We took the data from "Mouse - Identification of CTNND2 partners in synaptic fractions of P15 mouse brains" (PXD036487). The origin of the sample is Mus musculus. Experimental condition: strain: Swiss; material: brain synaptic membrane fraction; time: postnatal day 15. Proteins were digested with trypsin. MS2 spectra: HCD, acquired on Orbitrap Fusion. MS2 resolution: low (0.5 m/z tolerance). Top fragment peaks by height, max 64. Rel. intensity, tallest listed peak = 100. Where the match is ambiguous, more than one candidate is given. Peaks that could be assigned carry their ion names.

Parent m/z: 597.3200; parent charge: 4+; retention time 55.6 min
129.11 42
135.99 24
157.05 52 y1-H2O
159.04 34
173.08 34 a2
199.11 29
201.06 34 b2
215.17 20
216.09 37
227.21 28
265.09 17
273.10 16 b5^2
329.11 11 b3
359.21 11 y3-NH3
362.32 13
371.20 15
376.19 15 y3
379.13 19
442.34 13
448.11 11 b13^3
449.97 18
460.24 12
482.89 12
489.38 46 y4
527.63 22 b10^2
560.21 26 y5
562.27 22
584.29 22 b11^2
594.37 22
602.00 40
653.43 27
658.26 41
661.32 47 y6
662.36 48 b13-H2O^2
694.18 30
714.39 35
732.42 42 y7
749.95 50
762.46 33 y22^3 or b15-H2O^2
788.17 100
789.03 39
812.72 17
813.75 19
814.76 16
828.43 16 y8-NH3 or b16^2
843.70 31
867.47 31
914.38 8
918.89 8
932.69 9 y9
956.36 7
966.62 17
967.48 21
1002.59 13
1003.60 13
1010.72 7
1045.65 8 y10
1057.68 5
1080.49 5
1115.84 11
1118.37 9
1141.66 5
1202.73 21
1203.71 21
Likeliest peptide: TVKESHGSVELSSLSLATAINSR
Assignment confidence: almost certain, 99%
Alternatives: none close
Modified residues: none; Monoisotopic mass: 2385.2500 Da; Bond coverage: 12 of 22; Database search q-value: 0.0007; Source protein: E3 ubiquitin-protein ligase RNF213 (Rnf213, E9Q555); Protein's organism: Mus musculus; Neutral mass: 2385.251 Da